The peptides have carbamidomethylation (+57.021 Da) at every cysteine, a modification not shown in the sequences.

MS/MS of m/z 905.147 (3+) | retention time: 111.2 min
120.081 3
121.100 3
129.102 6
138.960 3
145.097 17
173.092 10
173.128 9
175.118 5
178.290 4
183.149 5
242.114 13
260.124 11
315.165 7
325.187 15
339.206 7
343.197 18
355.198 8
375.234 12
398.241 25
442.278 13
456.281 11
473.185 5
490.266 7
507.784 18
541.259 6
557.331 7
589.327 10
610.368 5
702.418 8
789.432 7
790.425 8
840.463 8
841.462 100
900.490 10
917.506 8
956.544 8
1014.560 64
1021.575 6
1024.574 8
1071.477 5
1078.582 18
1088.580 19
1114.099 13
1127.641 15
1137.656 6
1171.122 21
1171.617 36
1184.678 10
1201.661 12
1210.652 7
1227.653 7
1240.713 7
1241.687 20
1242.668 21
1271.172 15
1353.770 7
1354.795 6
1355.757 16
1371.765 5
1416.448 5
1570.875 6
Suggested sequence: TASLNADELDISKLDLPSQLVDSLR, 0.99
PTMs: none
Formula: C116H197N31O43
Backbone bonds with an ion: 17 of 24
Source protein: RNA helicase (KIW84_030752, A0A9D4XTH6)
Position in protein: 109-133
Observed mass: 2712.419 Da
Assignments:
1014.560	y9+
1171.617	y21++ 13C
1171.122	y21++
1242.668	y11+
1078.582	y19++
507.784	y9++
343.197	y6-NH3++
145.097	a2+
1355.757	y12+
1127.641	y10+
1271.172	y23++
1114.099	y20++
242.114	b3-H2O+
375.234	y3+
260.124	b3+
173.092	b2+
589.327	y5+
900.490	y8-NH3+
956.544	y17++
702.418	y6+
917.506	y8+
355.198	b4-H2O+
490.266	y4+
1227.653	y22++
315.165	internal SLN
541.259	b6-NH3+
1570.875	y14+
473.185	internal DELD
175.118	y1+

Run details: Taxon: Lathyrus oleraceus. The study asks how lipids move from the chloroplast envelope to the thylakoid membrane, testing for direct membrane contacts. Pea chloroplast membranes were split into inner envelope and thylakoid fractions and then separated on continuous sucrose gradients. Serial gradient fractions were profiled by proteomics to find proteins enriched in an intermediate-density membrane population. Experimental condition: material: chloroplast membrane fraction; extract: sucrose gradient membrane fraction, in-gel tryptic digest. The enzyme used for digestion was trypsin. The spectra were recorded on Orbitrap Eclipse.